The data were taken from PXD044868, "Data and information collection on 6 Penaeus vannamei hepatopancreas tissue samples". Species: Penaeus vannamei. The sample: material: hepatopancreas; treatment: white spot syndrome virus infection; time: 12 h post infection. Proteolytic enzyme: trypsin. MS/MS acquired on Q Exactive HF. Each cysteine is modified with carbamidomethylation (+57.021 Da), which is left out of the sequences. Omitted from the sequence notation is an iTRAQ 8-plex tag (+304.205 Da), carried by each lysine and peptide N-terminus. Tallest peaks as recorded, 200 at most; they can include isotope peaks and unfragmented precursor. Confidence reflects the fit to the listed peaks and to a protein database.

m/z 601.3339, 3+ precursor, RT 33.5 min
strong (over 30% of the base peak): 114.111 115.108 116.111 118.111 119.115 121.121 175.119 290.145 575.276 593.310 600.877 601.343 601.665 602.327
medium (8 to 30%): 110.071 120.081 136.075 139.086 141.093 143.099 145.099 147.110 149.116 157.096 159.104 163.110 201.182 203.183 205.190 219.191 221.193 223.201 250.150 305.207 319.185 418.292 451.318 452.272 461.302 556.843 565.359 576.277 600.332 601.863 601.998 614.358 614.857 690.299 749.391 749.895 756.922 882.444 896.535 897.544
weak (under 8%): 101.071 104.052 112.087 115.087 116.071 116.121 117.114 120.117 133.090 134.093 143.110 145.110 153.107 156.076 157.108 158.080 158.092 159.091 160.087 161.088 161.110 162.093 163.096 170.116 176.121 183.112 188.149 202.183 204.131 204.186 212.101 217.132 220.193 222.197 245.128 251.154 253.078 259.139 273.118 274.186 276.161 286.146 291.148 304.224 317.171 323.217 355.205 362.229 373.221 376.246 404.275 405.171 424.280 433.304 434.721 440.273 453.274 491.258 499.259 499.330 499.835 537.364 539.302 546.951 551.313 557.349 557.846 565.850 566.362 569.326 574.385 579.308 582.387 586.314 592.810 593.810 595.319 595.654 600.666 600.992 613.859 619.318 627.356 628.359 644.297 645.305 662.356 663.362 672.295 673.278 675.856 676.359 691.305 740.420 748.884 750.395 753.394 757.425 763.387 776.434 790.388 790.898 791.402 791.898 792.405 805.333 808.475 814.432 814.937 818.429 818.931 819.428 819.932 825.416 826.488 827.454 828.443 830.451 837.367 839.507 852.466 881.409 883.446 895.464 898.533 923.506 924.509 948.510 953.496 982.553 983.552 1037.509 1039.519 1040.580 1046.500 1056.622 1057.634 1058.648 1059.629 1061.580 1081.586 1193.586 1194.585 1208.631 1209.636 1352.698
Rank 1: FIKDN(deam)GLDDR (0.99)
Elemental formula: C65[13C]14H128N20[15N]2O25 | Calculated mass: 1800.9831 Da | Error: -1.8 ppm | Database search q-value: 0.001 | From protein: C-type lectin (C7M84_011515, A0A3R7SPY9) | Organism: Penaeus vannamei | Observed mass: 1800.980 Da | Residues whose order the peaks leave open: G6-L7
Peak assignments: 121.121 (tag reporter); 119.115 (tag reporter); 290.145 (y2); 115.108 (tag reporter); 114.111 (tag reporter); 175.119 (y1); 116.111 (tag reporter); 118.111 (tag reporter); 575.276 (y5); 452.272 (b1); 305.207 (intact tag); 614.358 (b5++); 690.299 (y6); 756.922 (b8++); 565.359 (b2); 556.843 (b4++); 614.857 (b5++ 13C); 576.277 (y5 13C); 291.148 (y2 13C); 757.425 (b8++ 13C); 557.349 (b4++ 13C); 691.305 (y6 13C); 424.280 (a1); 273.118 (y2-NH3); 120.117 (tag reporter); 566.362 (b2 13C); 112.087 (Imm-R-NH3); 675.856 (y9++); 158.092 (y1-NH3); 805.333 (y7); 672.295 (y6-H2O); 176.121 (y1 13C); 453.274 (b1 13C); 619.318 (y8++); 117.114 (tag reporter); 499.330 (b3++); 673.278 (y6-NH3); 595.319 (parent-H2O+++); 557.846 (b4++ 13C2); 595.654 (parent-H2O+++ 13C); 405.171 (y3); 499.835 (b3++ 13C); 157.108 (y1-H2O); 537.364 (a2); 814.937 (b9++ 13C); 814.432 (b9++); 676.359 (y9++ 13C); 116.121 (tag reporter); 776.434 (IKDN(deam) internal)